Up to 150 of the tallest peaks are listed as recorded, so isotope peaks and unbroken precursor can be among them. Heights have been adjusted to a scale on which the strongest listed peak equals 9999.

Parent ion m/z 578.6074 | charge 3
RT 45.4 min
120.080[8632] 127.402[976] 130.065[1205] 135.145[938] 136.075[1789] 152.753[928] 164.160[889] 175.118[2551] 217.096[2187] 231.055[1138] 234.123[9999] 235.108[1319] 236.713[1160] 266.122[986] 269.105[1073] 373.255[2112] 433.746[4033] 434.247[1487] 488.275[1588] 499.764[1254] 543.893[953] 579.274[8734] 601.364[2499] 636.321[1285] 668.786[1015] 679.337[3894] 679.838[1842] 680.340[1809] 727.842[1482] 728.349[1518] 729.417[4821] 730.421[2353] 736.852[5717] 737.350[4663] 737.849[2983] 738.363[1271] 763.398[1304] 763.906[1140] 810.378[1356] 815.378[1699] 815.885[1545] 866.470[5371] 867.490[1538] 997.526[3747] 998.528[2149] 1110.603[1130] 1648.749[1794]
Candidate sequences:
- NFDSC(cam)LMHQIDVVR, 0.99
Mods: carbamidomethylation on C5
Chemical formula: C73H116N22O23S2
Matched intensity: 69%
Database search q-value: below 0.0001
Protein: Double-strand break repair protein mre-11 (mre-11, Q23255)
Protein's organism: Caenorhabditis elegans
Observed mass: 1732.800 Da
Residues the ladder does not order: S4-C5
Fragment ions: a2 (234.123) | imm(F) (120.080) | y12^2+ (736.852) | y7 (866.470) | y6 (729.417) | y12^2+ isotope (737.350) | y7^2+ (433.746) | y11^2+ (679.337) | y8 (997.526) | y12^2+ 2nd isotope (737.849) | y1 (175.118) | y5 (601.364) | y6 isotope (730.421) | y8 isotope (998.528) | y3 (373.255) | y11^2+ isotope (679.838) | y11^2+ 2nd isotope (680.340) | y4 (488.275) | y12-17^2+ (728.349) | y7^2+ isotope (434.247) | y12-18^2+ (727.842) | y13^2+ (810.378) | y9 (1110.603) | internal-MH (269.105) | internal-HQ (266.122)

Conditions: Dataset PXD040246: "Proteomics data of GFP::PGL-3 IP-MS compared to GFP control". The sample material stems from Caenorhabditis elegans. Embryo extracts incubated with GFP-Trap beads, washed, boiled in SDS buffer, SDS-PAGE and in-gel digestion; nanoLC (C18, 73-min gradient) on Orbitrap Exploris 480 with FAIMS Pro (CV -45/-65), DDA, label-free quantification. Sample conditions: material: embryos; treatment: heat stress (26 °C); extract: GFP-Trap immunoprecipitation. Peptides were produced with trypsin as the protease. The instrument in this experiment was Orbitrap Exploris 480; ions were fragmented by HCD.